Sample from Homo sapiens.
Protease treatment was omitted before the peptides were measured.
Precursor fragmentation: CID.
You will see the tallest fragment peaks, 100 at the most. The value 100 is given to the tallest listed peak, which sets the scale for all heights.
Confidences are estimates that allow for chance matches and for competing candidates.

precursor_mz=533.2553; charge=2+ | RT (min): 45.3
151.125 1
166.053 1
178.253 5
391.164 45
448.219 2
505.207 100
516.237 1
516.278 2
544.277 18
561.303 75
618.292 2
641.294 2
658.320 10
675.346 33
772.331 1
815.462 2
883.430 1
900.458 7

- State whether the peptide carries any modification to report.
  Yes. The peptide carries the following: oxidation on M9.

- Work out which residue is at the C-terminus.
  It is methionine (M).

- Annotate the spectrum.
  166.053 is y1; 391.164 is y3; 448.219 is b4; 505.207 is y4; 544.277 is b5-NH3; 561.303 is b5; 618.292 is y5; 658.320 is b6-NH3; 675.346 is b6; 772.331 is y7-NH3; 883.430 is b8-NH3; 900.458 is b8

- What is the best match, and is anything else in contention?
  {"YLGNINPQM[Oxidation]": 0.99}

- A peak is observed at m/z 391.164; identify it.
  Peak at m/z 391.164, assigned y3: the last 3 residues (PQM), charge 1+.

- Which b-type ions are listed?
  b4, b5, b6 and b8.

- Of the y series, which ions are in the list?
  y1, y3, y4 and y5.